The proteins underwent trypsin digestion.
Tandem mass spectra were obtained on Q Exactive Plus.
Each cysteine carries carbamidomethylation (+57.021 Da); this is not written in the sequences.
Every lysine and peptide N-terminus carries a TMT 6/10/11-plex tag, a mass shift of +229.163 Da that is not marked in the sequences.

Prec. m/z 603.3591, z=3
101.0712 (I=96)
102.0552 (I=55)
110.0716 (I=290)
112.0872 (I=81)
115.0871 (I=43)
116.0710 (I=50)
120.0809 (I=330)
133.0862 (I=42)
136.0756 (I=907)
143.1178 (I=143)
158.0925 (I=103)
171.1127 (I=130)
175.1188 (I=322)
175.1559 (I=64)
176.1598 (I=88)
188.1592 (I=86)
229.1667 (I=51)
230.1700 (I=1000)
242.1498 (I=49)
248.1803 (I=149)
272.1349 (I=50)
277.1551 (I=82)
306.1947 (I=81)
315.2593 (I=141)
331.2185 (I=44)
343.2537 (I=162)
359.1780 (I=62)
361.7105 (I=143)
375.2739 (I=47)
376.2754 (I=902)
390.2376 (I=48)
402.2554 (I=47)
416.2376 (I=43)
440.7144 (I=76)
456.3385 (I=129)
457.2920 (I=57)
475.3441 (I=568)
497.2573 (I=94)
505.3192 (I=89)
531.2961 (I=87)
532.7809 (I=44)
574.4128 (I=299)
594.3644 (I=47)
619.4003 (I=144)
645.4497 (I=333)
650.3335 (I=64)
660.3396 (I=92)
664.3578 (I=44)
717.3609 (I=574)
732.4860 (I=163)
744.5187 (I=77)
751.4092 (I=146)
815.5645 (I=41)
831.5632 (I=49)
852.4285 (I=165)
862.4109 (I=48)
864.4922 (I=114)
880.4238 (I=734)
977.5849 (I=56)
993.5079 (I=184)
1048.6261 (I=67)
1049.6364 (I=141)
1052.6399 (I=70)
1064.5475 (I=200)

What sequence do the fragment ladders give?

The precursor sits at m/z 603.3591 with charge 3+, so the neutral mass is 1807.055 Da.

The y series is read from the C-terminus and starts from water plus a proton (19.018):
y1 376.2754: +357.2576 = K(+229.16)
y2 475.3441: +99.0687 = V
y3 574.4128: +99.0687 = V
y4 645.4497: +71.0369 = A
y5 744.5187: +99.0690 = V
Delta mass, final y ion to intact peptide (MH+): 1063.54 = an unassigned stretch

Stepping through the b ions from the N-terminus, beginning from a proton (1.007):
b1 331.2185: +330.2112 = T with the terminal +229.16
b2 402.2554: +71.0369 = A
b3 531.2961: +129.0407 = E
b4 660.3396: +129.0435 = E
b5 717.3609: +57.0213 = G
b6 880.4238: +163.0629 = Y
b7 993.5079: +113.0841 = L/I
b8 1064.5475: +71.0396 = A

The matched peptide is TAEEGYLAVAVVK, calculated mass 1807.050 Da. Note that the steps do not separate L from I.

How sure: confident
What each peak is: 102.06 immonium E, 136.08 immonium Y, 143.12 int. AV-CO, 171.11 int. AV, 230.17 tag ion, 242.15 int. AVA, 277.16 int. YL, 331.22 b1, 376.28 y1, 402.26 b2, 475.34 y2, 531.30 b3, 574.41 y3, 645.45 y4, 660.34 b4, 717.36 b5, 744.52 y5, 852.43 a6, 862.41 b6-H2O, 880.42 b6, 993.51 b7, 1064.55 b8